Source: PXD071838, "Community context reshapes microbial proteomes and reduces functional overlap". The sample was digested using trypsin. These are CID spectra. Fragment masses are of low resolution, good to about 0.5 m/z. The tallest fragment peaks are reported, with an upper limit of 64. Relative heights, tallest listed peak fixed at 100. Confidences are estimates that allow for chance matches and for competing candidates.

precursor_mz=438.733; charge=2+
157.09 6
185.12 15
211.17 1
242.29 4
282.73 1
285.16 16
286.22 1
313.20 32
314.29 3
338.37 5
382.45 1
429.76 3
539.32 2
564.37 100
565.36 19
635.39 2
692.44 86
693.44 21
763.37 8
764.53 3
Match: IAGAPEYR - very high, 99%
Mods: none; Chemical formula: C39H61N11O12; Share of listed intensity explained: 96%; Protein match: Elongation factor G (fusA, A0A1M5ZRX4); Residues: 82-89; Order not shown by the fragments: P5-E6, Y7-R8
Matched peaks:
338.37 y2
564.37 y4
635.39 y5
692.44 y6
763.37 y7
185.12 b2
242.29 b3
313.20 b4
539.32 b6
285.16 a4
429.76 parent-H2O++
565.36 y4 M+1
693.44 y6 M+1
764.53 y7 M+1